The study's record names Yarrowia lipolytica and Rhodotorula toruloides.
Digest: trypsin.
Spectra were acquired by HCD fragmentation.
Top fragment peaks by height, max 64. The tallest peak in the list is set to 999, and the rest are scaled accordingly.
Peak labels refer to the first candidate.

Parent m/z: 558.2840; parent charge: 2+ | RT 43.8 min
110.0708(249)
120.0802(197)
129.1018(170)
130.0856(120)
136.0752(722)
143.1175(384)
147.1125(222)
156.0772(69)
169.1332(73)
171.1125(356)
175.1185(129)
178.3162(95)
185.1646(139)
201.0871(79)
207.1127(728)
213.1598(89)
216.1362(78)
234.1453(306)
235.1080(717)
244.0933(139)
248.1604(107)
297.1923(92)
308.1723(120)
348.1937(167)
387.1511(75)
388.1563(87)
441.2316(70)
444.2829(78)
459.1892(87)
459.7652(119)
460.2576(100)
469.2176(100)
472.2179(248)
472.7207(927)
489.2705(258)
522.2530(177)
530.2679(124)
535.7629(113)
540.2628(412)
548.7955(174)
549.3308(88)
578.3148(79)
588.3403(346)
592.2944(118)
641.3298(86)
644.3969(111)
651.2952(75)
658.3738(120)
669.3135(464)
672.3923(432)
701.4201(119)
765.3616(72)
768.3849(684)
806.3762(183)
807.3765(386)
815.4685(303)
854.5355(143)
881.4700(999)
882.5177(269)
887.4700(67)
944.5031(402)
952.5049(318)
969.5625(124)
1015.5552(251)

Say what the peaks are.
147.1125 = y(1), 248.1604 = y(2), 540.2628 = y(4), 669.3135 = y(5), 768.3849 = y(6), 881.4700 = y(7), 441.2316 = y(7)^2+, 952.5049 = y(8), 235.1080 = b(2), 348.1937 = b(3), 129.1018 = y(1)-18, 130.0856 = y(1)-17, 522.2530 = y(4)-18, 651.2952 = y(5)-18, 207.1127 = a(2), 185.1646 = internal-LV-28, 213.1598 = internal-LV, 136.0752 = imm(Y)

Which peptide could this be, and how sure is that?
YALVEYETK
Probability: 99%
Other possibilities: none close

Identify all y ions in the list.
y1, y2, y4, y5, y6, y7 and y8.

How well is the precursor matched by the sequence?
The error is -1.1 ppm relative to the theoretical m/z of 558.2846.